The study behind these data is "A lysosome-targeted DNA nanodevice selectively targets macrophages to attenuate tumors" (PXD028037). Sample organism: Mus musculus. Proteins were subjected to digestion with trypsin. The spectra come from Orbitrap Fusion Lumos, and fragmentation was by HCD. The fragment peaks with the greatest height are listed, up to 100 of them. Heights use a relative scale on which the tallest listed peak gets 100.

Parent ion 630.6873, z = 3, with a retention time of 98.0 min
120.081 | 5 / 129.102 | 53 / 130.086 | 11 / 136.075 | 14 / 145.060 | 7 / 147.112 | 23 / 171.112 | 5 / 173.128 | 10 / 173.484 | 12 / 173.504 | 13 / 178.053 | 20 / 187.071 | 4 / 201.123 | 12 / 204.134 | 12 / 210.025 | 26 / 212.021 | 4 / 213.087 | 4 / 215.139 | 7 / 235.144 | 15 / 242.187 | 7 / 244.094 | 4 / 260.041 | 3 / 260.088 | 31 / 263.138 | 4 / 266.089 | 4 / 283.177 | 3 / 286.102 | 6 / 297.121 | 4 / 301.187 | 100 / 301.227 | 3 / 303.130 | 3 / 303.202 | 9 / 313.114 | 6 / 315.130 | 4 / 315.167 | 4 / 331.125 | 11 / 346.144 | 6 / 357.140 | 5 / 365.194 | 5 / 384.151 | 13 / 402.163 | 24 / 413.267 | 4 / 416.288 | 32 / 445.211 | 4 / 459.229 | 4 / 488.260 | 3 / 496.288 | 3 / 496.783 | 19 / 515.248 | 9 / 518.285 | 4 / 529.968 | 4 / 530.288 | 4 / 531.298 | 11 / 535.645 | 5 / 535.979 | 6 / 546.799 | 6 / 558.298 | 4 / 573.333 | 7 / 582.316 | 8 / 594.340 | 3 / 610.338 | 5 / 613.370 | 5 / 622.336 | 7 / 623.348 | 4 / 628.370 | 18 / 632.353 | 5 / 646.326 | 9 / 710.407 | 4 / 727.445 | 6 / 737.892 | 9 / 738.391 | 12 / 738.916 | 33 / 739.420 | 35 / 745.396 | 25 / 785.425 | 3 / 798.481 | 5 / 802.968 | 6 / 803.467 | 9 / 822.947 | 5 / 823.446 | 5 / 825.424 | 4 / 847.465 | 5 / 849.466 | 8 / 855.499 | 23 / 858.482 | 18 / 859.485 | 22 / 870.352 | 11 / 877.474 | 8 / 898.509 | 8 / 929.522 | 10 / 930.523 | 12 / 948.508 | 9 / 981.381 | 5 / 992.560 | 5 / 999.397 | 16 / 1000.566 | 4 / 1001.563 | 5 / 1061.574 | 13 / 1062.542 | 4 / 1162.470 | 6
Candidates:
#1 GDLKGSGLGLHGAVPDIGVK | 0.99
Modified residues: none
Elemental formula: C83H140N24O26
Calculated monoisotopic mass: 1889.0371 Da
Precursor error: +1.6 ppm
Backbone bonds with an ion: 14 of 19
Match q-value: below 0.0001
Protein: AHNAK nucleoprotein (Ahnak, E9Q616)
Order taken from the database: G1-L3, G7-G9, P15-D16
Labelled peaks: 129.102 -> y1-H2O | 739.420 -> y16++ M+1 | 738.916 -> y16++ | 416.288 -> y4 | 147.112 -> y1 | 855.499 -> y9 | 496.783 -> y10++ | 628.370 -> y6 | 738.391 -> b16++ M+1 | 130.086 -> y1-NH3 | 303.202 -> y3 | 737.892 -> b16++ | 803.467 -> y17++ M+1 | 898.509 -> b10 | 582.316 -> b13++ | 573.333 -> y12-NH3++ | 145.060 -> a2 | 802.968 -> y17++ | 546.799 -> b12++ | 535.979 -> y17+++ M+1 | 727.445 -> y7 | 365.194 -> int GLHG | 823.446 -> b18++ M+1 | 535.645 -> y17+++ | 798.481 -> y8 | 822.947 -> b18++ | 992.560 -> y10 | 710.407 -> y15++ | 315.167 -> int GSGL | 623.348 -> b14-NH3++ | 518.285 -> b11++ | 558.298 -> b6 | 785.425 -> b9 | 488.260 -> y10-NH3++